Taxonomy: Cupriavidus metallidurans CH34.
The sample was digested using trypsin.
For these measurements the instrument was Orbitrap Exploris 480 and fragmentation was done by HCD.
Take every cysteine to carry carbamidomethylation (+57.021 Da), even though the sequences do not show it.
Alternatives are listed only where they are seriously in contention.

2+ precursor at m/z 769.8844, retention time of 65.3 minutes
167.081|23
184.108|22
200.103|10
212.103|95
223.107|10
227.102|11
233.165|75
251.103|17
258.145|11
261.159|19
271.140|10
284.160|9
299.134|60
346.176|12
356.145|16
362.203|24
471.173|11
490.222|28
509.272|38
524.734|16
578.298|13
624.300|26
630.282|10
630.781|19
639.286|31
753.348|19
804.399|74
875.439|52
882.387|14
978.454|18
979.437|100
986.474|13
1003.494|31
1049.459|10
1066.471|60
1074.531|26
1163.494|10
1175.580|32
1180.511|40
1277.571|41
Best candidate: YSITAQAPEFQQR
Reliability: 99%
Other candidates: none in contention
Modifications: none | Calculated monoisotopic mass: 1537.7525 Da | Precursor error: +1.1 ppm | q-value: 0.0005 | Neutral mass: 1537.754 Da | Peptide ends: one end was not made by the enzyme
Peak annotations:
167.081|23 (none)
184.108|22 (none)
200.103|10 (none)
212.103|95 (none)
223.107|10 (a2)
227.102|11 (none)
233.165|75 (none)
251.103|17 (b2)
258.145|11 (none)
261.159|19 (none)
271.140|10 (internal AQA)
284.160|9 (none)
299.134|60 (none)
346.176|12 (b3-H2O)
356.145|16 (none)
362.203|24 (none)
471.173|11 (none)
490.222|28 (none)
509.272|38 (none)
524.734|16 (none)
578.298|13 (y4)
624.300|26 (none)
630.282|10 (none)
630.781|19 (none)
639.286|31 (none)
753.348|19 (none)
804.399|74 (y6)
875.439|52 (y7)
882.387|14 (none)
978.454|18 (none)
979.437|100 (none)
986.474|13 (y8-NH3)
1003.494|31 (y8)
1049.459|10 (none)
1066.471|60 (none)
1074.531|26 (y9)
1163.494|10 (none)
1175.580|32 (y10)
1180.511|40 (none)
1277.571|41 (none)